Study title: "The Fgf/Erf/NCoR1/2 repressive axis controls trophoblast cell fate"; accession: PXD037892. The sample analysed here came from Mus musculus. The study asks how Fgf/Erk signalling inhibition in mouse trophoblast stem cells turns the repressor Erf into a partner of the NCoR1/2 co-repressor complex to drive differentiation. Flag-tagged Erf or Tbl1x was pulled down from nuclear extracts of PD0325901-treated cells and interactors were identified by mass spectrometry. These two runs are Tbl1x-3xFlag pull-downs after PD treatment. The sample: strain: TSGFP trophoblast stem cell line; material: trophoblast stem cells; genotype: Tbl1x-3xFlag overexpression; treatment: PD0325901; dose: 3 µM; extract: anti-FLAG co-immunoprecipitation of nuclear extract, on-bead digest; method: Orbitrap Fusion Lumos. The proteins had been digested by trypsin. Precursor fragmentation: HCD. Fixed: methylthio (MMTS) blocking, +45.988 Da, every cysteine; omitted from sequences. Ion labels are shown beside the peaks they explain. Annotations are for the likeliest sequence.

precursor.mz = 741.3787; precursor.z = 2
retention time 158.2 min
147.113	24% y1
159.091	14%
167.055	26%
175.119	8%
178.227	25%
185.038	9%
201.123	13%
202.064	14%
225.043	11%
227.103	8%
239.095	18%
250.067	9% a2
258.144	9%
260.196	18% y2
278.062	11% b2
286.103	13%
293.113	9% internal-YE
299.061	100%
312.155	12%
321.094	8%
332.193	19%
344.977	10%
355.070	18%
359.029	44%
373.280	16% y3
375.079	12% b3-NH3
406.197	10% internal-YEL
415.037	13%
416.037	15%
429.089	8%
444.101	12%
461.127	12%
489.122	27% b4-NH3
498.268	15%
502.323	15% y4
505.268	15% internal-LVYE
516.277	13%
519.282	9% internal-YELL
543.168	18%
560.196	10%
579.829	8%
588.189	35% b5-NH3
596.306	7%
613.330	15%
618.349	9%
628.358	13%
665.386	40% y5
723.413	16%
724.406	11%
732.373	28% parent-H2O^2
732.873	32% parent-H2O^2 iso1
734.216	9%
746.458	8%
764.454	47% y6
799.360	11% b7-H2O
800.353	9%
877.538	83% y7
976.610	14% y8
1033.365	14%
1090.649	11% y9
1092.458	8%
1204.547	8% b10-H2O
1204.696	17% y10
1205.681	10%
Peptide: QCNNVLVYELLK (firm)
Modified residues: only the fixed ones | Elemental formula: C65H108N16O19S2 | Theoretical neutral mass: 1480.7418 Da | Mass error: +0.7 ppm | Backbone bonds with an ion: 10 of 11 | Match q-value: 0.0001 | Neutral mass: 1480.743 Da | Residues the ladder does not order: Q1-C2